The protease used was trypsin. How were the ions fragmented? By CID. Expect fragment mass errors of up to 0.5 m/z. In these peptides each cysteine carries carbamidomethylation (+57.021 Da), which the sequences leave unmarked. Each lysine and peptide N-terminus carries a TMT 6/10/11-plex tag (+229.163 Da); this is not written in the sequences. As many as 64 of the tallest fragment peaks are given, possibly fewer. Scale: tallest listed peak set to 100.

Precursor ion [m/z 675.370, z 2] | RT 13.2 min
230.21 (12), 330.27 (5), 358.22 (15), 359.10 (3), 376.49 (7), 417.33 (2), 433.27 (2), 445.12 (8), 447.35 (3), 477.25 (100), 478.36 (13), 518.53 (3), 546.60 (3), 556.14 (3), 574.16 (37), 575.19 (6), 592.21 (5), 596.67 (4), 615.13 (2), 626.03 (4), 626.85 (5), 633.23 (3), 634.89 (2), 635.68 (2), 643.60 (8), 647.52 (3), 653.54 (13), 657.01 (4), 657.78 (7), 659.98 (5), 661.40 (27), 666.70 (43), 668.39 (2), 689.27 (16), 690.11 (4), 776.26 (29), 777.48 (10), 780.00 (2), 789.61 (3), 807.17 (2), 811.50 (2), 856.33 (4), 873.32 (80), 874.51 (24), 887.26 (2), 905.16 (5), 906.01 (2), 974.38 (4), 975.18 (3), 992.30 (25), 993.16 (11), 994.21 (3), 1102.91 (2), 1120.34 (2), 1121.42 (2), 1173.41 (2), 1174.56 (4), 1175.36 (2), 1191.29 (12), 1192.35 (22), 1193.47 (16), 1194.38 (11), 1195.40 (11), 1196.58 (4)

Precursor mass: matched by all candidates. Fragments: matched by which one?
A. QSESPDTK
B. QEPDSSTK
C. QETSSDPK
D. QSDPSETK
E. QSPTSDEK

The peptide is QSESPDTK (A).

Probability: 99%
Ion assignments:
| m/z | ion |
|---|---|
| 477.25 | y(2)+ |
| 592.21 | y(3)+ |
| 689.27 | y(4)+ |
| 776.26 | y(5)+ |
| 992.30 | y(7)+ |
| 358.22 | b(1)+ |
| 445.12 | b(2)+ |
| 574.16 | b(3)+ |
| 661.40 | b(4)+ |
| 873.32 | b(6)+ |
| 887.26 | y(6)-H2O+ |
| 556.14 | b(3)-H2O+ |
| 856.33 | b(6)-NH3+ |
| 330.27 | a(1)+ |
| 633.23 | a(4)+ |
| 666.70 | precursor-H2O++ |
| 478.36 | y(2)+ iso1 |
| 690.11 | y(4)+ iso1 |
| 874.51 | b(6)+ iso1 |
| 993.16 | y(7)+ iso1 |